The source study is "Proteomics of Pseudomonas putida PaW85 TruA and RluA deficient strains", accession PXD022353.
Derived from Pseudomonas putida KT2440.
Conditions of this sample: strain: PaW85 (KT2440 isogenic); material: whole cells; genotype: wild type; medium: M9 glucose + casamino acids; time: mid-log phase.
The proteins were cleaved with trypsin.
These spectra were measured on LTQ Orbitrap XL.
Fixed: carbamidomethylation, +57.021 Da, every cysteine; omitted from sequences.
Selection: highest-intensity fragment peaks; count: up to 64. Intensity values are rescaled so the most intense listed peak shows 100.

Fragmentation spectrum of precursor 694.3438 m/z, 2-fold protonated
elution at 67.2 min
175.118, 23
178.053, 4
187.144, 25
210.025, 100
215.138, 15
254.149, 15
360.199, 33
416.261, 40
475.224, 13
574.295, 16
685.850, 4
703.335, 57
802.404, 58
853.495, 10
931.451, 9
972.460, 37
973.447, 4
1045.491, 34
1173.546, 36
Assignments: 175.118: y1 +R; 360.199: y3 +GQ; 475.224: y4 +D; 574.295: y5 +V; 703.335: y6 +E; 802.404: y7 +V; 931.451: y8 +E; 1045.491: y9 +N; 1173.546: y11 +GA; 215.138: b2 +LT; 254.149: b3-H2O; 187.144: a2
Potential peptides:
  LTGANEVEVDGQR | moderate
  ITGANEVEVDGQR | very weak
The I/L forms fit the peaks equally well.